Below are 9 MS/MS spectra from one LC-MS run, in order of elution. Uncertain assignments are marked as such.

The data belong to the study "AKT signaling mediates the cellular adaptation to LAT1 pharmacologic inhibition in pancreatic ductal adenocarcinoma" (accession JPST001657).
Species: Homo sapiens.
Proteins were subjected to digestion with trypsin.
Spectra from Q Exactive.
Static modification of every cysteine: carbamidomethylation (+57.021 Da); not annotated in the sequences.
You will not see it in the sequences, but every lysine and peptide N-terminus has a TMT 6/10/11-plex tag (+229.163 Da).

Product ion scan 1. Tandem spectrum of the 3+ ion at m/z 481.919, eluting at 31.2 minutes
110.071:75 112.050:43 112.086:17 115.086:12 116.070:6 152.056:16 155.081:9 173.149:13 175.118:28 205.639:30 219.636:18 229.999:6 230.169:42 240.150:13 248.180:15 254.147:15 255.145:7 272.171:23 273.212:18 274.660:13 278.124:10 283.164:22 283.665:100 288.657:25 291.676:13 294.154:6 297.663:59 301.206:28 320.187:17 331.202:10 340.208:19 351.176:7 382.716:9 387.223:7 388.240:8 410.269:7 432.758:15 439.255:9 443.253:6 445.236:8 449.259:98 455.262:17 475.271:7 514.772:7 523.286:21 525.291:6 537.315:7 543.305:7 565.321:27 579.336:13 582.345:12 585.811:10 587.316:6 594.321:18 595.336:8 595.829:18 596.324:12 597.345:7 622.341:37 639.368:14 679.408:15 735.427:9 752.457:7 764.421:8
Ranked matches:
- AHSS[Phospho]LGPGRPR (confidence 80%)
- AHS[Phospho]SLGPGRPR (confidence 15%)
The doubt is over which residue is modified.
Ions assigned (best match): 110.071 -> imm(H); 112.086 -> imm(R-NH3); 155.081 -> GP internal; 175.118 -> y1; 219.636 -> b2++; 230.169 -> cleaved tag; 254.147 -> b3-H2O++; 255.145 -> y2-NH3; 272.171 -> y2; 273.212 -> a1; 283.164 -> y5-NH3++; 291.676 -> y5++; 297.663 -> b4-H3PO4++; 301.206 -> b1; 320.187 -> y6++; 382.716 -> b6-H3PO4++; 410.269 -> a2; 449.259 -> p-H3PO4+++; 523.286 -> y10-H3PO4++; 525.291 -> b3; 565.321 -> y5-NH3; 582.345 -> y5; 594.321 -> b4-H3PO4; 622.341 -> y6-NH3; 639.368 -> y6; 735.427 -> y7-NH3; 752.457 -> y7; 764.421 -> b6-H3PO4

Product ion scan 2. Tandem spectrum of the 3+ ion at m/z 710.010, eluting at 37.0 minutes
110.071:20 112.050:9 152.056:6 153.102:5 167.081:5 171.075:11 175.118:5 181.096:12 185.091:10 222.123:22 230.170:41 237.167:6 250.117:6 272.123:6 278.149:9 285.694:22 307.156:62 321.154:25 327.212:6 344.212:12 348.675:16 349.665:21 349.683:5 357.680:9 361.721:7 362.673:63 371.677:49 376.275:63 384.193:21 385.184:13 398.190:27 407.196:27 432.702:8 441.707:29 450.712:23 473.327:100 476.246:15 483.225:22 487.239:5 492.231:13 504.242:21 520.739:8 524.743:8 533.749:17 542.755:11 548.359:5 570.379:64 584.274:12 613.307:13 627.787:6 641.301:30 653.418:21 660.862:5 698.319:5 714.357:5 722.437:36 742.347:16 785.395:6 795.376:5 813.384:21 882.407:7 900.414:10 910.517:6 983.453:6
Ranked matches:
- NCHTASTTTSST[Phospho]PPK (confidence 50%)
- NCHTAST[Phospho]TTSSTPPK (confidence 35%)
The doubt is over which residue is modified.
Ions assigned (best match): 110.071 -> imm(H); 230.170 -> cleaved tag; 237.167 -> y2++; 285.694 -> y3++; 321.154 -> b3++; 327.212 -> y4-H3PO4++; 344.212 -> b1; 362.673 -> b4-H2O++; 371.677 -> b4++; 376.275 -> y1; 398.190 -> b5-H2O++; 407.196 -> b5++; 441.707 -> b6-H2O++; 450.712 -> b6++; 473.327 -> y2; 476.246 -> a2; 492.231 -> b7-H2O++; 504.242 -> b2; 542.755 -> b8-H2O++; 570.379 -> y3; 613.307 -> a3; 641.301 -> b3; 653.418 -> y4-H3PO4; 714.357 -> a4; 742.347 -> b4; 785.395 -> a5; 795.376 -> b5-H2O; 813.384 -> b5; 882.407 -> b6-H2O; 900.414 -> b6; 983.453 -> b7-H2O

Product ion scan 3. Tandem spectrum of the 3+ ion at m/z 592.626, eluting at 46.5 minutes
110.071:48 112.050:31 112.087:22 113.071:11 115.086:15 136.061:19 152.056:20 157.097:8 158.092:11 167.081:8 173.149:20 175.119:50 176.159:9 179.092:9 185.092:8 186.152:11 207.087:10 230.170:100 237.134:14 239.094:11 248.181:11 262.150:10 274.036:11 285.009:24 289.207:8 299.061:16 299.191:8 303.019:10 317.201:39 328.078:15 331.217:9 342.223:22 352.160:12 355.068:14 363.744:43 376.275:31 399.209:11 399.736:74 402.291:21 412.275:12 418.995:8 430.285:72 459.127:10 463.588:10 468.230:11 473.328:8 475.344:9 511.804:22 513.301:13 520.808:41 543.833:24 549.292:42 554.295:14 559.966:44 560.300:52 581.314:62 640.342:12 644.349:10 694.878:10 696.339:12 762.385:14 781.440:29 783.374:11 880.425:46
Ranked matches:
- SIPRDPSDLS[Phospho]HSR (confidence 99%)
Ions assigned: 110.071 -> imm(H); 112.087 -> imm(R-NH3); 157.097 -> PS-CO internal; 158.092 -> y1-NH3; 167.081 -> PS-H2O internal; 175.119 -> y1; 185.092 -> PS internal; 230.170 -> cleaved tag; 262.150 -> y2; 289.207 -> a1; 317.201 -> b1; 342.223 -> b4++; 399.209 -> y3; 399.736 -> b5++; 402.291 -> a2; 412.275 -> b2-H2O; 430.285 -> b2; 468.230 -> y4-H3PO4; 549.292 -> b8++; 559.966 -> p-H3PO4+++; 560.300 -> p-H3PO4+++ 13C; 581.314 -> y5-H3PO4; 640.342 -> b10-H3PO4++; 696.339 -> y6-H3PO4; 781.440 -> b5-NH3; 783.374 -> y7-H3PO4; 880.425 -> y8-H3PO4

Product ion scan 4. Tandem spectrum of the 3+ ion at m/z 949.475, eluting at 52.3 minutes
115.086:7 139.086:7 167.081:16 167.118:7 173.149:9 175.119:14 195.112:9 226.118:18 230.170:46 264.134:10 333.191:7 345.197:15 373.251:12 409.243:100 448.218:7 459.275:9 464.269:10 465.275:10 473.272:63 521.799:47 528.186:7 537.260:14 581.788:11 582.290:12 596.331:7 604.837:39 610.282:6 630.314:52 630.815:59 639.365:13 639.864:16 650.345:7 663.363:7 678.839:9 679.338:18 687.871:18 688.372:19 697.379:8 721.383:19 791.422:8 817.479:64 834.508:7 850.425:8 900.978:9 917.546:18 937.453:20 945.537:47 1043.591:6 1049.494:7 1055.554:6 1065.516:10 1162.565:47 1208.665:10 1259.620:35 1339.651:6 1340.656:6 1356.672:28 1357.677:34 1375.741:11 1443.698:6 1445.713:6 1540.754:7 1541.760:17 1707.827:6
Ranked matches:
- DKDQPPS[Phospho]PSPPPQSEALSSTSR (confidence 99%)
Ions assigned: 167.118 -> PP-CO internal; 175.119 -> y1; 195.112 -> PP internal; 226.118 -> QP internal; 230.170 -> cleaved tag; 345.197 -> b1; 409.243 -> b3++; 464.269 -> b4-H2O++; 473.272 -> b4++; 521.799 -> b5++; 537.260 -> y5; 581.788 -> y11++; 582.290 -> y11++ 13C; 604.837 -> b7-H3PO4++; 610.282 -> PPQSEA internal; 630.314 -> y12++; 630.815 -> y12++ 13C; 650.345 -> y6; 678.839 -> y13++; 721.383 -> y7; 817.479 -> b3; 850.425 -> y8; 917.546 -> a4; 937.453 -> y9; 945.537 -> b4; 1065.516 -> y10; 1162.565 -> y11; 1208.665 -> b7-H3PO4; 1259.620 -> y12; 1339.651 -> y13-NH3; 1340.656 -> y13-NH3 13C; 1356.672 -> y13; 1357.677 -> y13 13C; 1443.698 -> y14; 1540.754 -> y15

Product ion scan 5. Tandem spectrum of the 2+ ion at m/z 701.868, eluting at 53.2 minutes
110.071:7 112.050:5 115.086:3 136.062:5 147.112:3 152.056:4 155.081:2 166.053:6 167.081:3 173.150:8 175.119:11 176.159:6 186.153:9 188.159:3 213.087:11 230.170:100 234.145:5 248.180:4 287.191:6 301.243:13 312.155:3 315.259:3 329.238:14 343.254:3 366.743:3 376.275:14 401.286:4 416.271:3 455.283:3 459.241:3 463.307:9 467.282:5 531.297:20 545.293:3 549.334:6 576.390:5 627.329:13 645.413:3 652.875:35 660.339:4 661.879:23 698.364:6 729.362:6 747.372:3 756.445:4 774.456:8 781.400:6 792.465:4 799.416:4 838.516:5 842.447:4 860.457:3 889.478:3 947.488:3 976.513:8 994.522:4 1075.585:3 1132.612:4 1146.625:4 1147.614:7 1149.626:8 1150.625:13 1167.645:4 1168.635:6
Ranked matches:
- VSDES[Phospho]LSK (confidence 95%)
Ions assigned: 230.170 -> cleaved tag; 301.243 -> a1; 329.238 -> b1; 376.275 -> y1; 416.271 -> b2; 463.307 -> y2; 531.297 -> b3; 576.390 -> y3; 645.413 -> y4-H3PO4; 652.875 -> p-H3PO4++; 660.339 -> b4; 729.362 -> b5-H3PO4; 774.456 -> y5-H3PO4; 842.447 -> b6-H3PO4; 889.478 -> y6-H3PO4; 976.513 -> y7-H3PO4

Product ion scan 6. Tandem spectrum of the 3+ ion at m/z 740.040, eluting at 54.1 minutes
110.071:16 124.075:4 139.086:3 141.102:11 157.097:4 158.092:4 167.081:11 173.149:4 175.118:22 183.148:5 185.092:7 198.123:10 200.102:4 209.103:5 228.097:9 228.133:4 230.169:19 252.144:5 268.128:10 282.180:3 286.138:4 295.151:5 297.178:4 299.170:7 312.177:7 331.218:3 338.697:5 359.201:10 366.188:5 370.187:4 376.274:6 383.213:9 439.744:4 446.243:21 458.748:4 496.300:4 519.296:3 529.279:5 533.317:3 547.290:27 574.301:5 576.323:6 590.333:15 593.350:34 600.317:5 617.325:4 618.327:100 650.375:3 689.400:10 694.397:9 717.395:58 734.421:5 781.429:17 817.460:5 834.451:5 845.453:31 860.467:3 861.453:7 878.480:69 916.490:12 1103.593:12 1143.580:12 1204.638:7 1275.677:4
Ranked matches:
- TDTAVQATGS[Phospho]VPSTPIAHR (confidence 95%)
Ions assigned: 110.071 -> imm(H); 157.097 -> PS-CO internal; 158.092 -> y1-NH3; 167.081 -> PS-H2O internal; 175.118 -> y1; 185.092 -> PS internal; 200.102 -> QA internal; 209.103 -> AH internal; 228.133 -> VQ internal; 230.169 -> cleaved tag; 268.128 -> PST-H2O internal; 282.180 -> PIA internal; 286.138 -> PST internal; 295.151 -> y2-NH3; 297.178 -> y5++; 299.170 -> AVQ internal; 312.177 -> y2; 331.218 -> b1; 338.697 -> y6-H2O++; 366.188 -> y3-NH3; 383.213 -> y3; 439.744 -> y8++; 446.243 -> b2; 496.300 -> y4; 519.296 -> a3; 529.279 -> b3-H2O; 547.290 -> b3; 576.323 -> y5-NH3; 590.333 -> a4; 593.350 -> y5; 600.317 -> b4-H2O; 618.327 -> b4; 689.400 -> a5; 694.397 -> y6; 717.395 -> b5; 781.429 -> y7; 817.460 -> a6; 845.453 -> b6; 860.467 -> y8-H2O; 861.453 -> y8-NH3; 878.480 -> y8; 916.490 -> b7; 1103.593 -> y11-H3PO4; 1143.580 -> b10-H3PO4; 1204.638 -> y12-H3PO4; 1275.677 -> y13-H3PO4

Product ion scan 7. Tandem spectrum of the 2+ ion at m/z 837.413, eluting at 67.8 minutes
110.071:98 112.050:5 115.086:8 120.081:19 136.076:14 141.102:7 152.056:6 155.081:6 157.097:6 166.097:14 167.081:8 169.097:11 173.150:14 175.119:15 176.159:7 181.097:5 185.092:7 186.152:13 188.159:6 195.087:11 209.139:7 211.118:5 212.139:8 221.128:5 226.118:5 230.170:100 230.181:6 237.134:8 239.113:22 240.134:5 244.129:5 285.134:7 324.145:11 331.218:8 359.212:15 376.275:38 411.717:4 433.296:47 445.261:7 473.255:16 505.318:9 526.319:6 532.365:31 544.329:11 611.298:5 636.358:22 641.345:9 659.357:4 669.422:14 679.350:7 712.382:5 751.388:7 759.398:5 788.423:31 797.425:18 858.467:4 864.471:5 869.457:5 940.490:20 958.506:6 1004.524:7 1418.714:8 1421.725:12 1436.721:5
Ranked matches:
- ENVS[Phospho]ALDMEK (confidence 99%)
Ions assigned: 230.170 -> cleaved tag; 331.218 -> a1; 359.212 -> b1; 376.275 -> y1; 445.261 -> a2; 473.255 -> b2; 505.318 -> y2; 544.329 -> a3; 636.358 -> y3; 641.345 -> b4-H3PO4; 712.382 -> b5-H3PO4; 751.388 -> y4; 788.423 -> p-H3PO4++; 864.471 -> y5; 940.490 -> b7-H3PO4; 1004.524 -> y7-H3PO4

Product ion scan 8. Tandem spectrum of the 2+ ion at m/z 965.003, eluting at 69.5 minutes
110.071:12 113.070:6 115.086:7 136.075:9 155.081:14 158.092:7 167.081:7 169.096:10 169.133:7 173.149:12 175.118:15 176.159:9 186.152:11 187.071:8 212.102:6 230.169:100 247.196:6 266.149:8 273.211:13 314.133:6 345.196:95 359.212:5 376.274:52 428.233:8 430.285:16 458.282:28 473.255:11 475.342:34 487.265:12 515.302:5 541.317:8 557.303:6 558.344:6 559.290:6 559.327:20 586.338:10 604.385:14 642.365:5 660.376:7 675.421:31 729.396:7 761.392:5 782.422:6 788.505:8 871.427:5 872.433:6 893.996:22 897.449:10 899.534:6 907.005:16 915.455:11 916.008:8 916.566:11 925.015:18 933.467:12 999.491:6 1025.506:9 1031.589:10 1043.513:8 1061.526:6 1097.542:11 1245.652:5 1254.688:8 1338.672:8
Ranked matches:
- DITTS[Phospho]ADQIAEVK (confidence 95%)
- DITT[Phospho]SADQIAEVK (confidence 5%)
The doubt is over which residue is modified.
Ions assigned (best match): 187.071 -> AD internal; 230.169 -> cleaved tag; 345.196 -> b1; 376.274 -> y1; 430.285 -> a2; 458.282 -> b2; 475.342 -> y2; 541.317 -> b3-H2O; 559.327 -> b3; 604.385 -> y3; 642.365 -> b4-H2O; 660.376 -> b4; 675.421 -> y4; 729.396 -> b5-H3PO4; 788.505 -> y5; 899.534 -> y6-NH3; 915.455 -> b7-H3PO4; 916.008 -> p-H3PO4++; 916.566 -> y6; 1031.589 -> y7; 1043.513 -> b8-H3PO4

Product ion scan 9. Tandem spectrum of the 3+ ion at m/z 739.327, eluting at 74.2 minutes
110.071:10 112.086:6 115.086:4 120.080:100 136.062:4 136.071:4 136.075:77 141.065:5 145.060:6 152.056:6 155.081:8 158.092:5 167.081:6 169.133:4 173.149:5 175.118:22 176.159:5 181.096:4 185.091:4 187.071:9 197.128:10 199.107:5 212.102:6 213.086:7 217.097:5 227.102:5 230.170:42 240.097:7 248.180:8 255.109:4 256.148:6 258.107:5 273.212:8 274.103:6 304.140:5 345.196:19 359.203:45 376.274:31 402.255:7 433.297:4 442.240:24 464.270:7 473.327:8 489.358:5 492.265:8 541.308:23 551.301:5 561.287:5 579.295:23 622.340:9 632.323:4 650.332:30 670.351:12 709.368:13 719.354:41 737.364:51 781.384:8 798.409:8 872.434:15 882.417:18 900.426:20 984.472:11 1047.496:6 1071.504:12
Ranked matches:
- DFSASYFSGEQEVT[Phospho]PSR (confidence 98%)
Ions assigned: 112.086 -> imm(R-NH3); 120.080 -> imm(F); 136.075 -> imm(Y); 145.060 -> SG internal; 158.092 -> y1-NH3; 167.081 -> PS-H2O internal; 175.118 -> y1; 185.091 -> PS internal; 187.071 -> GE internal; 230.170 -> cleaved tag; 240.097 -> EQ-H2O internal; 258.107 -> EQ internal; 274.103 -> SGE internal; 345.196 -> b1; 359.203 -> y3; 442.240 -> y4-H3PO4; 464.270 -> a2; 492.265 -> b2; 541.308 -> y5-H3PO4; 551.301 -> a3; 561.287 -> b3-H2O; 579.295 -> b3; 622.340 -> a4; 632.323 -> b4-H2O; 650.332 -> b4; 670.351 -> y6-H3PO4; 709.368 -> a5; 719.354 -> b5-H2O; 737.364 -> b5; 798.409 -> y7-H3PO4; 872.434 -> a6; 882.417 -> b6-H2O; 900.426 -> b6; 984.472 -> y9-H3PO4; 1047.496 -> b7; 1071.504 -> y10-H3PO4